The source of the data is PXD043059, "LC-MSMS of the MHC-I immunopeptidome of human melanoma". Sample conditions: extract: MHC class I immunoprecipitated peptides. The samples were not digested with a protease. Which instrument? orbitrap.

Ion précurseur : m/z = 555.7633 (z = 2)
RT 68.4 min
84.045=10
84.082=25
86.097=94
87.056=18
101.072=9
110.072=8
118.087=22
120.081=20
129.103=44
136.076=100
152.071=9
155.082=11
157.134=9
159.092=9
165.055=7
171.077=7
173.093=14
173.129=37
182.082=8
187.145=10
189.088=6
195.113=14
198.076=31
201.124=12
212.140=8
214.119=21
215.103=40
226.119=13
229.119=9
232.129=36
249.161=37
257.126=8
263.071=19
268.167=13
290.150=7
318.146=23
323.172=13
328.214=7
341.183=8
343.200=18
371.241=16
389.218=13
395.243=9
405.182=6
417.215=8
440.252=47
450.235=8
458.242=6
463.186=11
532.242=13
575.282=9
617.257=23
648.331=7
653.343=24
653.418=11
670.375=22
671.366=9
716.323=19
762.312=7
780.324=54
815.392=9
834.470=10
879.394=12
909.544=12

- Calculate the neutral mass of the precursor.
  1109.512 Da, obtained as 2 × (m/z − 1.00728).

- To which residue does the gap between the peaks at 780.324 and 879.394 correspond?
  The two peaks differ by 99.070; this matches valine (V), residue mass 99.068.

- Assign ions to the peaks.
  118.09 → y1
232.13 → y2
648.33 → y6
201.12 → b2
463.19 → b4
617.26 → b6
780.32 → b7
879.39 → b8
214.12 → y2-H2O
215.10 → y2-NH3
716.32 → b7-CH4SO
762.31 → b7-H2O
815.39 → b8-CH4SO
173.13 → a2
318.15 → int. PGY
417.22 → int. PGYV
86.10 → immonium L/I
87.06 → immonium N
136.08 → immonium Y

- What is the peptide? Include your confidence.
  SLM(+15.99)DPGYVNV, firm

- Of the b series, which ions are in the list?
  b2, b4, b6, b7 and b8.

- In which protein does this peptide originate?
  Palmitoyltransferase ZDHHC12 (ZDHHC12, Q96GR4), residues 65 to 74.